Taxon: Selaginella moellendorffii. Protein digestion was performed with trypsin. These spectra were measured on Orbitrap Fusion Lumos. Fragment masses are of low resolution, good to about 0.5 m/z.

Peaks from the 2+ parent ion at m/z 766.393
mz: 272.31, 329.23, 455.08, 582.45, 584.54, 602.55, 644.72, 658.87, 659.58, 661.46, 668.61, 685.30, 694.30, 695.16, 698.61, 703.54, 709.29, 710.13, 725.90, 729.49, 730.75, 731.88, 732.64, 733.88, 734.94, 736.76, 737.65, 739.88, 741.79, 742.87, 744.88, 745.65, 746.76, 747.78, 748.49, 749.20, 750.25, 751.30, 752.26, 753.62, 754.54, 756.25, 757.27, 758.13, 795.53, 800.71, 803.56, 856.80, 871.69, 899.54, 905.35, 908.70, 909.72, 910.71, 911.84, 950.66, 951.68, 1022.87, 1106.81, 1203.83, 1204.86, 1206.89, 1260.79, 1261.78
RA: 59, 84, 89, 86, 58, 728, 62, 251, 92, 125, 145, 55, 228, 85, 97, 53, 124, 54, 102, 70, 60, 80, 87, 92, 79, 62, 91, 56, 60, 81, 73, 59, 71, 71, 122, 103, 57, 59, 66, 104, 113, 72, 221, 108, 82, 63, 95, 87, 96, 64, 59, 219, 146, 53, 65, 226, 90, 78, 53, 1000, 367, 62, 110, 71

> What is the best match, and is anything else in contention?
#1 TNIPGVFAAGDVQDK 99%

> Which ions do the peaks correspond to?
329.23 b3, 582.45 b6, 602.55 y12^2, 661.46 y6, 729.49 b7, 732.64 y7, 800.71 b8, 803.56 y8, 871.69 b9, 950.66 y9, 951.68 y9 13C, 1106.81 y11, 1203.83 y12, 1204.86 y12 13C

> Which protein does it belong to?
Thioredoxin reductase (SELMODRAFT_231788, D8RKB2), residues 287 to 301 (shared; other genes: 1).